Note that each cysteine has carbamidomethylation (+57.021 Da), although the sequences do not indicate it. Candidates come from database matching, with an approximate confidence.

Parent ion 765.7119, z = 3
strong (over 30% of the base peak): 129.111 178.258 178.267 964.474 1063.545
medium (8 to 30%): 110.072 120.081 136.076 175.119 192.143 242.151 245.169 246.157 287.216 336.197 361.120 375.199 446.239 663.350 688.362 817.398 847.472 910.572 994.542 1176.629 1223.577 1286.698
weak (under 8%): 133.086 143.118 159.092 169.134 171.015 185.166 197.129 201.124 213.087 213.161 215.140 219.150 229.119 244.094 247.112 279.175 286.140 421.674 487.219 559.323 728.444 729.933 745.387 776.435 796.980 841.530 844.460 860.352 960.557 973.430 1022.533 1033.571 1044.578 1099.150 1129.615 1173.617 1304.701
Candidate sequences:
  CAEVTESTLQIVFEELAEAR - 99%
Calculated mass: 2294.1100 Da
Measured neutral mass: 2294.114 Da
Order not fixed by the main ion series: C1-E3, V4-L9
Annotation:
175.12	y1
246.16	y2
375.20	y3
446.24	y4
559.32	y5
688.36	y6
817.40	y7
964.47	y8
1063.55	y9
1176.63	y10
1304.70	y11
361.12	b3
1286.70	y11-H2O
860.35	b8-H2O
973.43	b9-H2O
120.08	immonium F

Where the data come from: The biological source of the sample is Rhizobium etli CFN 42. Cleaved with trypsin. The spectra come from LTQ, and fragmentation was by HCD.